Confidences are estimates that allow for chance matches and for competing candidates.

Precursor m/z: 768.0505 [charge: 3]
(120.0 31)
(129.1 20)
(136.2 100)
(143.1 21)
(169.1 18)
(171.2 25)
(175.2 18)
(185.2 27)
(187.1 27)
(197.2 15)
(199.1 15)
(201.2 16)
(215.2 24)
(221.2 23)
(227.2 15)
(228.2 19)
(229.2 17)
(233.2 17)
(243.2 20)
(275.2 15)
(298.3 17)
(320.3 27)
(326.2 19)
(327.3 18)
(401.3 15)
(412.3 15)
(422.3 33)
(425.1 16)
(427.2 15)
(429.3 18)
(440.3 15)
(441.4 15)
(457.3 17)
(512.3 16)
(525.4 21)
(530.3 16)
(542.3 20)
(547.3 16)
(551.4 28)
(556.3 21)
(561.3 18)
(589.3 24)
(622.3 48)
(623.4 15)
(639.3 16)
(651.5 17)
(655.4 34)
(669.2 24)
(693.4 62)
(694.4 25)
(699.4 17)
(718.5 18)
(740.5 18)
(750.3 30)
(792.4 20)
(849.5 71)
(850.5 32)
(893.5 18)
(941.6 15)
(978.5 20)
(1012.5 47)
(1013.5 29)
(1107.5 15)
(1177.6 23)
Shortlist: {"YGVLGVEMEAAGIYGVAAEFGAK": "very high, 99%"}
Elemental formula: C105H160N24O32S; Theoretical neutral mass: 2301.1351 Da; Mass error: -2.4 ppm; Matched intensity: 47%; Precursor neutral mass: 2301.130 Da; Residues the ladder does not order: Y1-G2, L4-E9, A10-G12, G21-K23
Identified fragments: F immonium (120.0); y1-H2O (129.1); Y immonium (136.2); y2-NH3 (201.2); b2 (221.2); y3 (275.2); b3 (320.3); y4 (422.3); y5 (551.4); b6 or b12(2+) (589.3); y6 (622.3); y6+i (623.4); y7 (693.4); y7+i (694.4); y8 (792.4); y9 (849.5); y9+i (850.5); b9 (978.5); y10 (1012.5); y10+i (1013.5); b12 (1177.6)

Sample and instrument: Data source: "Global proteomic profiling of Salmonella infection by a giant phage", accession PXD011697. enzyme=trypsin. Instrument for these spectra: Orbitrap Fusion Lumos. The fragment scans are low resolution (about ±0.5 m/z).